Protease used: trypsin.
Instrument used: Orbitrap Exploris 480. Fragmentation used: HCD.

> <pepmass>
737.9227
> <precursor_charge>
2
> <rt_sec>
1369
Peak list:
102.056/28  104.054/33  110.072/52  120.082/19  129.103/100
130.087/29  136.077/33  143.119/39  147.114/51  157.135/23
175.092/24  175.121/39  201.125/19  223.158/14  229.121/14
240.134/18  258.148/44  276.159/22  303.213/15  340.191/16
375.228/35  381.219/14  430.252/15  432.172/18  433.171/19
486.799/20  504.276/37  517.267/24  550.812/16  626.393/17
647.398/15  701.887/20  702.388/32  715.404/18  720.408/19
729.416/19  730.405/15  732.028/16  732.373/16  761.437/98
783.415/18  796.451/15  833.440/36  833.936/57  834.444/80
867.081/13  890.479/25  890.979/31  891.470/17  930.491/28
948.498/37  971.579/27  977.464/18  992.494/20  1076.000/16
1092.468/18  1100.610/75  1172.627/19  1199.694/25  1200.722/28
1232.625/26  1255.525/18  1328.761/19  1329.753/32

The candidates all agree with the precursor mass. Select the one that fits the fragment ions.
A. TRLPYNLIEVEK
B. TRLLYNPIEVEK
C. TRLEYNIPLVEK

B (TRLLYNPIEVEK). b and y ions with a match: 8 for A, 11 for B and 7 for C.

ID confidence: firm
Peak assignments: 147.11 is y(1) +K | 276.16 is y(2) +E | 375.23 is y(3) +V | 504.28 is y(4) +E | 647.40 is b(5) | 761.44 is b(6) +N | 381.22 is b(6)^2 | 971.58 is b(8) +PI | 1100.61 is b(9) +E | 550.81 is b(9)^2 | 1199.69 is b(10) +V | 129.10 is y(1)-H2O | 130.09 is y(1)-NH3 | 258.15 is y(2)-H2O | 729.42 is prec-NH3^2 | 340.19 is internal PIE | 102.06 is immonium E | 136.08 is immonium Y